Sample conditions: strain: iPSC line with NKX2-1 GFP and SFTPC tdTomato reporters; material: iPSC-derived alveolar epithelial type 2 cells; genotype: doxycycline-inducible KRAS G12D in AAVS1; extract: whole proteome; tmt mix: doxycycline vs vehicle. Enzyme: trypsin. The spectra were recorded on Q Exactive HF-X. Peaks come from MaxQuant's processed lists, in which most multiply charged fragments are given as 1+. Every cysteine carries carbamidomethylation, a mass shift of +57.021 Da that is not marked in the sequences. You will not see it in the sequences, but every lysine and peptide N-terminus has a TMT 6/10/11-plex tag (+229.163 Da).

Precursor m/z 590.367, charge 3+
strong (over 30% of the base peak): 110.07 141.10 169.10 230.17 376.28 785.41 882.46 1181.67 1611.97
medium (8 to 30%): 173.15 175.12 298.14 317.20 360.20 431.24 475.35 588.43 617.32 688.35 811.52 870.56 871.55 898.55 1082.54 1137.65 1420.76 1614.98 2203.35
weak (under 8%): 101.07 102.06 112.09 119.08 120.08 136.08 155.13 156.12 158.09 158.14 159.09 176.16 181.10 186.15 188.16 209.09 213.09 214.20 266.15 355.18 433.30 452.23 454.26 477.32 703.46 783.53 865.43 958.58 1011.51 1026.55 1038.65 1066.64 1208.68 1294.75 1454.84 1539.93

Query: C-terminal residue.
K, lysine.

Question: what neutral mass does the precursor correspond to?
1768.079 Da [(m/z − 1.00728) × 3].

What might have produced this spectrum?
SHKSPADIVK
Estimated confidence: confident, 99%

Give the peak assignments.
376.28 (y1), 475.35 (y2), 588.43 (y3), 703.46 (y4), 871.55 (y6), 958.58 (y7), 317.20 (b1), 454.26 (b2), 811.52 (b3), 898.55 (b4), 1066.64 (b6), 1181.67 (b7), 1294.75 (b8), 783.53 (a3), 870.56 (a4), 1038.65 (a6), 110.07 (imm. H), 230.17 (intact tag)

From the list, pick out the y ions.
y1, y2, y3, y4, y6 and y7.

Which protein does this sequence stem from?
Calcium-binding protein 39 (CAB39, Q9Y376), residues 8 to 17.

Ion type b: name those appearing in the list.
b1, b2, b3, b4, b6, b7 and b8.

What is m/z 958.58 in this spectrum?
The peak at m/z 958.58 comes from y7, that is, the last 7 residues (SPADIVK), charge 1+.